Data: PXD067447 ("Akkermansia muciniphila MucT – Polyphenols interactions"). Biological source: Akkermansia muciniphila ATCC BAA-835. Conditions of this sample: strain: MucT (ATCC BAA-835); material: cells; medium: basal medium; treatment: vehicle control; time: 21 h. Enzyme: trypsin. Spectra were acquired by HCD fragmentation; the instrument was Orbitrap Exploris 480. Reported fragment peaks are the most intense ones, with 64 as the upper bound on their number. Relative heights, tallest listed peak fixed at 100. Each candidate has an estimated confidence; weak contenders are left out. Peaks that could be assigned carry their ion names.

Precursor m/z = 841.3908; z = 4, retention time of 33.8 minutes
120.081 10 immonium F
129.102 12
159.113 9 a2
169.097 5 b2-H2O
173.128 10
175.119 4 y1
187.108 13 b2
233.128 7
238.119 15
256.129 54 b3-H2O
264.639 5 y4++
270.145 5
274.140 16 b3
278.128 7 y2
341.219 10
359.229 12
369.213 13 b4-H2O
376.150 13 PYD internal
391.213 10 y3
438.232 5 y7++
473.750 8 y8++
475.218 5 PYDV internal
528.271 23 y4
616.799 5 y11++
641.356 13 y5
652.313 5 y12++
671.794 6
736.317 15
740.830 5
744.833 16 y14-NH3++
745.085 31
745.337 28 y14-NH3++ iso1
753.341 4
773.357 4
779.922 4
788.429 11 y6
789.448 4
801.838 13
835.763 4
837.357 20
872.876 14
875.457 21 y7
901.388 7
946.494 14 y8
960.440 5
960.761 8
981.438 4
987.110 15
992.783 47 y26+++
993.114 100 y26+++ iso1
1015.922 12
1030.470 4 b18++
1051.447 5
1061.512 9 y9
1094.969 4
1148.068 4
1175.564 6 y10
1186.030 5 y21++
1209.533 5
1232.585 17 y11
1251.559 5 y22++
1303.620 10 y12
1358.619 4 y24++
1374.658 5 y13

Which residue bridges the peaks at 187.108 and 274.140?
The difference is 87.032, which corresponds to serine (S), residue mass 87.032.

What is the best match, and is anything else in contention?
VSSLPYDVMNHREAEEMAAGNDASFLHICR, near certain